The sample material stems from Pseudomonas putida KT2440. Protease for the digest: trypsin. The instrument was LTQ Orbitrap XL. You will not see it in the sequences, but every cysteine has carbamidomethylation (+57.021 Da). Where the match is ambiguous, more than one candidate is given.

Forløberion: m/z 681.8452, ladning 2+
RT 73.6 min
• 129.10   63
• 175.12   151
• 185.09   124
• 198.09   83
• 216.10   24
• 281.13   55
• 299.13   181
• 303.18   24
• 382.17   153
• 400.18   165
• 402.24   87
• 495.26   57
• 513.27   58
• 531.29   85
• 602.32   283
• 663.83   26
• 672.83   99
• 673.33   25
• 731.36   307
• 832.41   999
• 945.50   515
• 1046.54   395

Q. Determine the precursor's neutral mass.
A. First m/z − 1.00728, then × 2: 1361.676 Da.

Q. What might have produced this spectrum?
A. GGTTTLTEAEVQR (99%)

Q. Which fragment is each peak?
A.
832.41  b9
945.50  y8
1046.54  y9
731.36  y6
602.32  y5
299.13  b4-H2O
400.18  b5-H2O
175.12  y1
672.83  parent-H2O^2+
402.24  y3
531.29  b6
198.09  b3-H2O
513.27  b6-H2O
673.33  parent-NH3^2+
216.10  b3
303.18  y2

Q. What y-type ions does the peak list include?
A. y1, y2, y3, y5, y6, y8 and y9.

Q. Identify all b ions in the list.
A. b3, b6 and b9.

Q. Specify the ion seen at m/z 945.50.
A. It is y8 at m/z 945.50: the last 8 residues (LTEAEVQR), charge 1+.

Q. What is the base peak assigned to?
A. The peak at m/z 832.41 belongs to b9, i.e. the first 9 residues (GGTTTLTEA), charge 1+.